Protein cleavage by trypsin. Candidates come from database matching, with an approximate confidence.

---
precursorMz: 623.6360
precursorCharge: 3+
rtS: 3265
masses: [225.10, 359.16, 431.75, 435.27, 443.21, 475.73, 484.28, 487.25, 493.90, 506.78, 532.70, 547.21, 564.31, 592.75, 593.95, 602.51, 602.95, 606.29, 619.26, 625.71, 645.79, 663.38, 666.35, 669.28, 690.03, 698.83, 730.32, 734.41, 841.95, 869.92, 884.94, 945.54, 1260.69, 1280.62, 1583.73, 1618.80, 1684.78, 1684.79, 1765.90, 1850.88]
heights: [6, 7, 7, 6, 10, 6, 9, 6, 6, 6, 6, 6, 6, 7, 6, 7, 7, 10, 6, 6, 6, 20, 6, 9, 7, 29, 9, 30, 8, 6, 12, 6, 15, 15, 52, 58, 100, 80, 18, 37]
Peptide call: ALTSTDGDMDKAVEFLR
Confidence in the match: confident
PTMs: none
Calculated monoisotopic mass: 1867.8986 Da
Precursor mass error: -6.6 ppm
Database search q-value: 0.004
Neutral mass: 1867.886 Da
Order not fixed by the main ion series: A1-L2, S4-D6, G7-D10, F15-R17
Fragment annotation:
- y15, 1684.79
- y14, 1583.73
- y6, 734.41
- y5, 663.38
- y11, 1280.62
- y7++, 431.75
- y3, 435.27
- y4, 564.31